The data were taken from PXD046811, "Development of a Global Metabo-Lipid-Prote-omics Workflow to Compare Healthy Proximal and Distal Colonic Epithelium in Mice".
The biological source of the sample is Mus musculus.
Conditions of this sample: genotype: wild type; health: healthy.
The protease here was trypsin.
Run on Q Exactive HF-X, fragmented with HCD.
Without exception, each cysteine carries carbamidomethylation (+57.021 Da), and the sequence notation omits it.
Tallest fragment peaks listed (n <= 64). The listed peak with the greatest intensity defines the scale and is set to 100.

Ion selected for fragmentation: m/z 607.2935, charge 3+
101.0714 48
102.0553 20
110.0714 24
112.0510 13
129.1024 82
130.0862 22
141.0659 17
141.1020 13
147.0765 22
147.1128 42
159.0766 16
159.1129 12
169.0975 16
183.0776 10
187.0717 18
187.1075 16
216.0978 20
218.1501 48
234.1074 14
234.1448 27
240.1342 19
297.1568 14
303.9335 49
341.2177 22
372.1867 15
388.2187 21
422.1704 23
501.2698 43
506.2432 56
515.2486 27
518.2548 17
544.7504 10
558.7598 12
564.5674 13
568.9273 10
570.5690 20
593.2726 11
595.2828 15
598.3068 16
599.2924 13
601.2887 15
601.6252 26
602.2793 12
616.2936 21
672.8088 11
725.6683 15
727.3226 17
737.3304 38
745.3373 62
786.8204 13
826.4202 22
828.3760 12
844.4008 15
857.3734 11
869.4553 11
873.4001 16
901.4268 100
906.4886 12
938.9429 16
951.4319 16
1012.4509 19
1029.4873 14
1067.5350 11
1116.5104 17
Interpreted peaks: 147.11 y1 +K | 234.14 y2 +S | 869.46 y7 | 826.42 y16^2+ | 593.27 b7 | 951.43 b11 | 544.75 b12^2+ +H | 672.81 b14^2+ +QQ | 737.33 b15^2+ +E | 129.10 y1-H2O | 130.09 y1-NH3 | 422.17 b5-NH3 | 518.25 b6-H2O | 828.38 b17-H2O^2+ | 141.07 a2 | 601.29 precursor-H2O^3+ | 601.63 precursor-NH3^3+ | 297.16 PGAA internal | 101.07 imm Q | 102.06 imm E | 110.07 imm H
Match: (pyro)-QGGRGPGAASEHQQEISK - probable
Modifications: cyclisation to pyroglutamate on the N-terminus; Chemical formula: C74H118N26O28; Monoisotopic mass: 1818.8609 Da; Mass error: -1.2 ppm; Explained intensity: 35%; Bonds covered: 8 of 17; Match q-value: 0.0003; Protein match: Serine/threonine-protein kinase MRCK beta (Cdc42bpb, Q7TT50); Taxon: Mus musculus; Neutral mass: 1818.859 Da; Order not fixed by the main ion series: Q1-G2, G3-G7, A8-E11